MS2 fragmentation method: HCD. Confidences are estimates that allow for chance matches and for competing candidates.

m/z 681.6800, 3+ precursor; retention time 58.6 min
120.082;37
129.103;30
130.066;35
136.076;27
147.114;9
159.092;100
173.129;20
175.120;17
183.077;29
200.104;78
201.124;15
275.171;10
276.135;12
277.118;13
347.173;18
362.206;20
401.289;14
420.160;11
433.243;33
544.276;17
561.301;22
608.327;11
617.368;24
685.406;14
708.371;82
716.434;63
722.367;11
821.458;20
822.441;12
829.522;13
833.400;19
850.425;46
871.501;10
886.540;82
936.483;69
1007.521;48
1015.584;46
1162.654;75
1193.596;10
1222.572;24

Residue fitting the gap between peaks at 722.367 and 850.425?
The step is 128.058; glutamine (Q) has residue mass 128.059 and matches it.

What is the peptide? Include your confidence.
KFFNANQWADIFQASGAK
Match confidence: 0.99
Runners-up: -

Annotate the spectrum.
immonium W (159.092), y7 (708.371), int. QA (200.104), y9 (936.483), y10 (1007.521), b7 (850.425), immonium F (120.082), y5 (433.243), y1-H2O (129.103), b10 (1222.572), y6 (561.301), y4 (362.206), y8 (821.458), b7-NH3 (833.400), int. FQA (347.173), y6-NH3 (544.276), y2-NH3 (201.124), int. FQ (276.135), b6 (722.367), b5 (608.327), y3 (275.171), y11 (1193.596), y1 (147.114)

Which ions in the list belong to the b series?
b5, b6, b7 and b10.